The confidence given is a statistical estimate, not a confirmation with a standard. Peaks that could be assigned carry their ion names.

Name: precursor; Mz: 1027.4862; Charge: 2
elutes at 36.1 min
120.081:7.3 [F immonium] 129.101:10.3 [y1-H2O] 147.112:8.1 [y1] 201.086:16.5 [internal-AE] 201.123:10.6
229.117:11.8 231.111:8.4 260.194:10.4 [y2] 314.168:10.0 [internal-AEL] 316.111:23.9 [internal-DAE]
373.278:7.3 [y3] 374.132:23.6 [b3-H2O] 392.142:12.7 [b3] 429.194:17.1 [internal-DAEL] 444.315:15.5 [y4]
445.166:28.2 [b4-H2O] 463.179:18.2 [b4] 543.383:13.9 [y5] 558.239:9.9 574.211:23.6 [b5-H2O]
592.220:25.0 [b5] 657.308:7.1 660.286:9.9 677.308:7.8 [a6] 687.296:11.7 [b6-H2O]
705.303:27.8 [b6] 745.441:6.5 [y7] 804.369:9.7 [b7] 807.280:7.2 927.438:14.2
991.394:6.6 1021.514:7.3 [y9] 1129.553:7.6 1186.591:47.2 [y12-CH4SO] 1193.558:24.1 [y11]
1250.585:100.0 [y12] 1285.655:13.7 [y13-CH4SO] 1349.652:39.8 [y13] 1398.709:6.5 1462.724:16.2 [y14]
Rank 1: EFDAELVGGDEM[Oxidation]SDVALLK
Conf.: 0.99
Calculated monoisotopic mass: 2052.9562 Da | Mass error: +0.8 ppm | Bond coverage: 13 of 18 | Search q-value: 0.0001 | Order not fixed by the main ion series: E1-D3, G9-D10, E11-M12, S13-D14

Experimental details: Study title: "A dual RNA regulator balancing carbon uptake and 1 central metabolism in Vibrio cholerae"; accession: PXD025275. This sample is of Vibrio cholerae O1 biovar El Tor str. N16961 origin. Recorded for this sample: material: cell lysate immunoprecipitate; genotype: wild type with SPA-tagged vcdP over-expression plasmid; treatment: anti-FLAG pull-down; medium: LB; time: mid-log phase. For digestion, trypsin was used. Which instrument and fragmentation? Q Exactive Plus and HCD.